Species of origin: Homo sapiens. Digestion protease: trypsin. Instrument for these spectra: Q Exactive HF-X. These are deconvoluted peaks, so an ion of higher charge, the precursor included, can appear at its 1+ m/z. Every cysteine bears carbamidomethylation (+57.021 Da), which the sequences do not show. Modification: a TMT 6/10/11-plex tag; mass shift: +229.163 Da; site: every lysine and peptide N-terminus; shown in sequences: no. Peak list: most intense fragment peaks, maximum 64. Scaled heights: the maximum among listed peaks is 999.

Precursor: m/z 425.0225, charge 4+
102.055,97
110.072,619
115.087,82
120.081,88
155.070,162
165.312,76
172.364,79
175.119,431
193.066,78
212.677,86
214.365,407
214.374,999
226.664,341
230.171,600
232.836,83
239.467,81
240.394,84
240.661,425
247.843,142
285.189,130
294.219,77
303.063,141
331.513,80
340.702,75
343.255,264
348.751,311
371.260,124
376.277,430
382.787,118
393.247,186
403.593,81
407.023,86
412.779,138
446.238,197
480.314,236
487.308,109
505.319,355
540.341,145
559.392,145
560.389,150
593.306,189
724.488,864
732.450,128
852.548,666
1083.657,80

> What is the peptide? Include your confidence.
KHQINIEK
Chance of being right: 0.99
Close rivals: none

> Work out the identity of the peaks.
102.055	imm(E)
110.072	imm(H)
230.171	cleaved tag
294.219	b1++
376.277	y1
487.308	y2-H2O
505.319	y2
540.341	b5++
724.488	b2
732.450	y4
852.548	b3